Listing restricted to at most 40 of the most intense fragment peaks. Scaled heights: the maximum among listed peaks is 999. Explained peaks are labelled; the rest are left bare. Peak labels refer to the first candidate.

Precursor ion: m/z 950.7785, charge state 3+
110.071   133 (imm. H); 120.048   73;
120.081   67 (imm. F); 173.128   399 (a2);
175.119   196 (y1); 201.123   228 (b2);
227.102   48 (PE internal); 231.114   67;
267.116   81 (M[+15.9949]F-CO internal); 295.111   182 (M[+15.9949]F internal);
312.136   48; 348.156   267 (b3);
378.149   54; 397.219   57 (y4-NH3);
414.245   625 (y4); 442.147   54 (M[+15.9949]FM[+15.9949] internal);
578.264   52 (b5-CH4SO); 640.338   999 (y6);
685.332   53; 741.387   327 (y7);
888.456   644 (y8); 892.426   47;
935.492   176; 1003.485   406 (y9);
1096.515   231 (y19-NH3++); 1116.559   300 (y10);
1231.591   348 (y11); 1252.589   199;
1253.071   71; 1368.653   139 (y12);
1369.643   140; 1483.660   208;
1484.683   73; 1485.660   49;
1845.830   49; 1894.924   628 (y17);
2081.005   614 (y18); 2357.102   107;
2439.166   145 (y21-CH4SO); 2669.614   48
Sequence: SLM[+15.9949]FM[+15.9949]QWGQLLDHDLDFTPEPAAR - very strong, 99%
Molecular formula: C127H188N32O39S2
Calculated mass: 2849.3153 Da
Mass error: -0.6 ppm
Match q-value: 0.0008
From protein: Myeloperoxidase (MPO, P05164)
Position in protein: 249-272
Protein's organism: Homo sapiens
Order not fixed by the main ion series: S1-L2, F4-Q6, G8-D12, P19-E20, P21-A23

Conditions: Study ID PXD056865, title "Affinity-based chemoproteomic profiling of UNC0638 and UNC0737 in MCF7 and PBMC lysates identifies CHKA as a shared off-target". The analysed material came from Homo sapiens. Conditions of this sample: strain: peripheral blood mononuclear cells; material: whole cell lysate; extract: affinity pull-down on immobilised UNC0965 (biotinylated UNC0638). Protease: trypsin. Instrument = Q Exactive. Processing: isotope clusters collapsed and converted to charge 1; other peaks left as measured.